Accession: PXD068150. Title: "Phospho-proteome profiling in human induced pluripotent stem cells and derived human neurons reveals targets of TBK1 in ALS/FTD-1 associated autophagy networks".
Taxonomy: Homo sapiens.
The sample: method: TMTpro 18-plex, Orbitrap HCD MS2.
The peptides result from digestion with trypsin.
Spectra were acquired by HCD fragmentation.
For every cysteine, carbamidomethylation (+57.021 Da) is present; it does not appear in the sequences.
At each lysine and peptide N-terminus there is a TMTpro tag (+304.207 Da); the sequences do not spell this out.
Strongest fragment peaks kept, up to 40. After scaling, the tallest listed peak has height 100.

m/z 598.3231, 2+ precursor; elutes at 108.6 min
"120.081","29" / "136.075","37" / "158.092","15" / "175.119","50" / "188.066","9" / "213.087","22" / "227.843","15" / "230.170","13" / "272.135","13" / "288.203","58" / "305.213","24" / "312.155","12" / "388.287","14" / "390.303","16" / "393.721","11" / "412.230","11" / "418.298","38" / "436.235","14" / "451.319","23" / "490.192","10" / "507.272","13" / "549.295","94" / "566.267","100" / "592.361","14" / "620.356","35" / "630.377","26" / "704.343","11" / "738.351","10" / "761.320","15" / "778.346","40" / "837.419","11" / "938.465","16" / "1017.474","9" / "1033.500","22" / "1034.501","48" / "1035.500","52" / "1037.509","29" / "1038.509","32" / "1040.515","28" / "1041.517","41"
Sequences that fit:
1) LPDYNNR (80%)
Neutral mass: 1194.632 Da
Assignments:
Imm-Y: 136.075
y1-NH3: 158.092
y1: 175.119
y2-NH3: 272.135
whole tag: 305.213
a1: 390.303
b1: 418.298
internal PDYN: 490.192
y4: 566.267
b3: 630.377
y6-NH3: 761.320
y6: 778.346